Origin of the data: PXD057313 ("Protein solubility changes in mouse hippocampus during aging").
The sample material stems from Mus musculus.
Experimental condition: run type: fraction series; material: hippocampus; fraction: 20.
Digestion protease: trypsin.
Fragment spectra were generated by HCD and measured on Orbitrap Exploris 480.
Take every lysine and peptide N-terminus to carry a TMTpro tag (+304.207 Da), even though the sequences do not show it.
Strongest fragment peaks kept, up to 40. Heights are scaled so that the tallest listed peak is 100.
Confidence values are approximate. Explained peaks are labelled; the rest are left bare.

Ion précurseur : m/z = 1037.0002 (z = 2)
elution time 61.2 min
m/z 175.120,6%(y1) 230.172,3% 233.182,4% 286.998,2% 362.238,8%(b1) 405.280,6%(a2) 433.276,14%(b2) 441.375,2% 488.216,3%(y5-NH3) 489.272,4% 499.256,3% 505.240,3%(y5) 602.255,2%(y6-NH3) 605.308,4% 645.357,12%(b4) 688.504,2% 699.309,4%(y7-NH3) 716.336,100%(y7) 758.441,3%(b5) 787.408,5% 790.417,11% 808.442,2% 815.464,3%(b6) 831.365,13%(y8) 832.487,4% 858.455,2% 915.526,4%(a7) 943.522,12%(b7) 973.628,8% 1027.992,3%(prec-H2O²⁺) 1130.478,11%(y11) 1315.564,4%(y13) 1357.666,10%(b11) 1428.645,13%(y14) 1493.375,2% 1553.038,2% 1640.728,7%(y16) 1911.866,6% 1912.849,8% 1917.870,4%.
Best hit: GAPDLGQPSDDPNSGGER
Conf.: confident, 99%
Chemical formula: C78[13C]7H134N24[15N]2O34
Theoretical neutral mass: 2071.9731 Da
Protein: Inhibitory synaptic factor 1 (Insyn1, Q8CD60)
Position in protein: 5-22
Protein's organism: Mus musculus
Observed mass: 2071.986 Da
Order not shown by the fragments: P3-D4, P8-D10, P12-N13, S14-E17